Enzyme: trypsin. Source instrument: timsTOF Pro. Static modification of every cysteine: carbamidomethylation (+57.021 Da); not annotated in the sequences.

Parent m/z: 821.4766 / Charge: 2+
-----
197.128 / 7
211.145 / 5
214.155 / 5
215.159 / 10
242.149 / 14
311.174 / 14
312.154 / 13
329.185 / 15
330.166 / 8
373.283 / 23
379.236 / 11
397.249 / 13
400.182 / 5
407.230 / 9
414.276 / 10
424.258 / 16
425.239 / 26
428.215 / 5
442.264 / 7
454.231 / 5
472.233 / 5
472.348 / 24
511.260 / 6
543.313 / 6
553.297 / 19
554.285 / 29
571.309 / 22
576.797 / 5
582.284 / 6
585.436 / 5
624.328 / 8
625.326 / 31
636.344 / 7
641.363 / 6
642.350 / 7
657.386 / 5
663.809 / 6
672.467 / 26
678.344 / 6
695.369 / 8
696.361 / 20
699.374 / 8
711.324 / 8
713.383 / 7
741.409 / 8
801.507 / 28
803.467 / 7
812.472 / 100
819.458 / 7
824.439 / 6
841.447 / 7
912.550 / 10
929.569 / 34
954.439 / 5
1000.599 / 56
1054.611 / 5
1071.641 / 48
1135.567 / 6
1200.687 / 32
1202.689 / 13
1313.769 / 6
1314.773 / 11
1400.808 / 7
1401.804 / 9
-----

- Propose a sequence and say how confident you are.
  QLSLEAAQQ[Deamidated]SIVLLK
Conf.: confident
Also possible: none

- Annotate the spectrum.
  812.47	p-H2O(2+)
1000.60	y(9)
1071.64	y(10)
929.57	y(8)
1200.69	y(11)
625.33	b(6)-NH3
554.29	b(5)-NH3
801.51	y(7)
672.47	y(6)
425.24	b(4)-NH3
472.35	y(4)
373.28	y(3)
571.31	b(5)
696.36	b(7)-NH3
553.30	b(5)-H2O
424.26	b(4)-H2O
329.19	b(3)
311.17	b(3)-H2O
242.15	b(2)
312.15	b(3)-NH3
912.55	y(8)-NH3
1401.80	y(13)+i
624.33	b(6)-H2O
330.17	int(SLE)
695.37	b(7)-H2O
1400.81	y(13)
713.38	b(7)
642.35	b(6)
841.45	b(8)
442.26	b(4)
543.31	a(5)
1313.77	y(12)
585.44	y(5)
400.18	int(EAAQ)
657.39	y(12)(2+)
1054.61	y(10)-NH3
214.16	a(2)

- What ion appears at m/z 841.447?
  m/z 841.447, ion b(8), the first 8 residues (QLSLEAAQ), charge 1+.